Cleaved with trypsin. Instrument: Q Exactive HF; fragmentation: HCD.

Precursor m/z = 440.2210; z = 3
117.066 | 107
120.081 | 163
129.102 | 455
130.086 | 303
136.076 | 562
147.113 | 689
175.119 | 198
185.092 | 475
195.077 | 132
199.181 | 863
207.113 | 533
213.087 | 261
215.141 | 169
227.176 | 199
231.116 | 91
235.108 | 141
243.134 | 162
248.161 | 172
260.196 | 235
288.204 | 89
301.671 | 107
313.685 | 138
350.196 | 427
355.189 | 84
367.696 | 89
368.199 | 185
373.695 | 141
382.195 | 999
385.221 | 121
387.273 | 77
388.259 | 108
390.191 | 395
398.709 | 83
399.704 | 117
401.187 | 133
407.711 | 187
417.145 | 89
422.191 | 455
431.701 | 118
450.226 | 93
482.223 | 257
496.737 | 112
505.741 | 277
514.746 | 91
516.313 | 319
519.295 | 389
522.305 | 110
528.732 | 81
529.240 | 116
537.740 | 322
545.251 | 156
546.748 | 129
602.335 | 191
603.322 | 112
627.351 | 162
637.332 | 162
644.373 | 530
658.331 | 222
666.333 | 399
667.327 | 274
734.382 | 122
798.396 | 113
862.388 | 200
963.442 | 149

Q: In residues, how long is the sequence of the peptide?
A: A total of 11 residues.

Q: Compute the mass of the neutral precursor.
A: With 1.00728 as the proton mass, (m/z − 1.00728) × 3 = 1317.641 Da.

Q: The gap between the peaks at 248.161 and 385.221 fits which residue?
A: A residue mass of 137.059, that of histidine (H), matches the observed gap of 137.060.

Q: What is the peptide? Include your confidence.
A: LLETGM[Oxidation]LC[Carbamidomethyl]HTK
Confidence: 0.99

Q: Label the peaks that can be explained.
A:
* 129.102 = y1-H2O
* 130.086 = y1-NH3
* 147.113 = y1
* 199.181 = a2
* 227.176 = b2
* 248.161 = y2
* 368.199 = y3-NH3
* 385.221 = y3
* 399.704 = y7-CH4SO++
* 431.701 = y7++
* 450.226 = y8-CH4SO++
* 482.223 = y8++
* 514.746 = y9-CH4SO++
* 537.740 = y9-H2O++
* 545.251 = y4
* 546.748 = y9++
* 658.331 = y5
* 798.396 = y7-CH4SO
* 862.388 = y7
* 963.442 = y8

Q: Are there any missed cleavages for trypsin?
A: No, none.

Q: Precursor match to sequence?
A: Taking 440.2213 as the calculated m/z, the error equals -0.7 ppm.